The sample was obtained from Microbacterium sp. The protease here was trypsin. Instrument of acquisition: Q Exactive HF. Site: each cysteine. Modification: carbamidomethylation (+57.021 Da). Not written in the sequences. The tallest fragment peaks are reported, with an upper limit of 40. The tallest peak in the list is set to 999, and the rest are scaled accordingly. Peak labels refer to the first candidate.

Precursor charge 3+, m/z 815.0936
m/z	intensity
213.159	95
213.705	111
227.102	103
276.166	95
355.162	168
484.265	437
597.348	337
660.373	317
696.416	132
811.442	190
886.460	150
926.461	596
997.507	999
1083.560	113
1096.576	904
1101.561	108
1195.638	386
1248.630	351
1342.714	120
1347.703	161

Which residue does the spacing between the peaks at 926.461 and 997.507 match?
Gap 71.046: alanine (A), residue mass 71.037.

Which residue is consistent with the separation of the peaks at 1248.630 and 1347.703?
The two peaks differ by 99.073; this matches valine (V), residue mass 99.068.

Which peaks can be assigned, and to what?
{"VL internal": 213.159, "PE internal": 227.102, "y2": 276.166, "PEQ internal": 355.162, "y4": 484.265, "y5": 597.348, "b6": 660.373, "y6": 696.416, "y7": 811.442, "b8": 886.460, "y8": 926.461, "y9": 997.507, "b10-H2O": 1083.560, "y10": 1096.576, "b10": 1101.561, "y11": 1195.638, "b11": 1248.630, "y12": 1342.714, "b12": 1347.703}

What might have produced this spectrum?
1) KVLGFDPEQSFVVADDVIAHTR 0.99

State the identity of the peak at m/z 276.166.
m/z: 276.166 | Ion: y2 | Description: the last 2 residues (TR), charge 1+

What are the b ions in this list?
b6, b8, b10, b11 and b12.

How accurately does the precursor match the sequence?
m/z calculated: 815.0921. Resulting error: +1.9 ppm.